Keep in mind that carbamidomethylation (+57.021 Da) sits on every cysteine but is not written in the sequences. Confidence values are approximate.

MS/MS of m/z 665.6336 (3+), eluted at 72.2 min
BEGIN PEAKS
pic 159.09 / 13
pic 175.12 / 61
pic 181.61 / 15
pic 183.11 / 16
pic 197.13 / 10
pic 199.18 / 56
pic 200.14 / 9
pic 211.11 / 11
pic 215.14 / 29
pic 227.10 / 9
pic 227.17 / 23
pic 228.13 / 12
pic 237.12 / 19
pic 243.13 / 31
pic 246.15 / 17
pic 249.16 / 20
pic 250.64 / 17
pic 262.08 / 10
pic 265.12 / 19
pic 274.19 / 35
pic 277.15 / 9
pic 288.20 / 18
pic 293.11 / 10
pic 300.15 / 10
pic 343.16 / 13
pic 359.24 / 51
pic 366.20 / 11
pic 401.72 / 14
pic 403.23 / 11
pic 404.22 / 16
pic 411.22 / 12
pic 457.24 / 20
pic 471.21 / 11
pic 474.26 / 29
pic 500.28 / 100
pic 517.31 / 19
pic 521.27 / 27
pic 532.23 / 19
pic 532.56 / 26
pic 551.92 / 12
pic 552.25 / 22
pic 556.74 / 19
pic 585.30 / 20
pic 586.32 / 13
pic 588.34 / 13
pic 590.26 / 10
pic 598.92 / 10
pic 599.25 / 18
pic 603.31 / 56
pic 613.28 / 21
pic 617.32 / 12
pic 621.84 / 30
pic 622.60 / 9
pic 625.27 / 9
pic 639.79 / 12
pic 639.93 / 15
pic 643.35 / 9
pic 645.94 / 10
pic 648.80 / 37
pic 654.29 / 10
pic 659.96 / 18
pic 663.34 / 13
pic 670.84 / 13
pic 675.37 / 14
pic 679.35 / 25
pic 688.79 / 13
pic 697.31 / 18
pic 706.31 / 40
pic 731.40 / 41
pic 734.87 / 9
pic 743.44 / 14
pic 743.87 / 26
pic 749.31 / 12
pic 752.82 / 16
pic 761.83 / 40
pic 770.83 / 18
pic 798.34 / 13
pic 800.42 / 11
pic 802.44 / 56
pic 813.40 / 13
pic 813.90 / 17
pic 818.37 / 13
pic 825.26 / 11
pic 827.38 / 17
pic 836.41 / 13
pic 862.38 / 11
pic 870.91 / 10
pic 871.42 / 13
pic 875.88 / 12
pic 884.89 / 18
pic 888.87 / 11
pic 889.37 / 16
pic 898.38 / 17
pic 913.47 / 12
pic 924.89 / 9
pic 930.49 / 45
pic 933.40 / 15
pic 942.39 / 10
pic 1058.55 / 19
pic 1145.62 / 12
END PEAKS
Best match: LNDLEDALQQAKEDLAR with an iron(III) ion in place of three protons (+52.911 Da) (unlocalised) (high)
Species: Homo sapiens; Neutral mass: 1993.879 Da
Identified fragments: 175.12 is y1; 200.14 is a2; 211.11 is b2-NH3; 228.13 is b2; 246.15 is y2; 300.15 is internal-DAL; 359.24 is y3; 366.20 is y6^2; 401.72 is y7^2; 457.24 is y4-NH3; 474.26 is y4; 521.27 is y9-NH3^2; 585.30 is y5-H2O; 586.32 is y10^2; 603.31 is y5; 621.84 is y11^2; 659.96 is prec-NH3^3; 670.84 is y12-NH3^2; 679.35 is y12^2; 731.40 is y6; 734.87 is y13-H2O^2; 743.87 is y13^2; 800.42 is y14^2; 802.44 is y7; 913.47 is y8-NH3; 930.49 is y8; 1058.55 is y9

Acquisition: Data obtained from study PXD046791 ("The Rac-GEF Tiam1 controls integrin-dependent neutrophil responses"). This one is from Mus musculus. GST-Rac1-G15A pull-down on glutathione beads from fMLP-treated neutrophils; short SDS-PAGE, in-gel trypsin digestion, high-pH reversed-phase fractionation into four fractions (Oasis HLB tips); nanoLC-MS/MS on Orbitrap with FAIMS-Pro. Conditions of this sample: material: neutrophils; treatment: fMLP; bait GST-Rac1-G15A; extract: GST-Rac1-G15A pull-down, high-pH reversed-phase fractions. Proteins were proteolysed with trypsin. Instrument used: Orbitrap Fusion Lumos. Fragmentation used: HCD.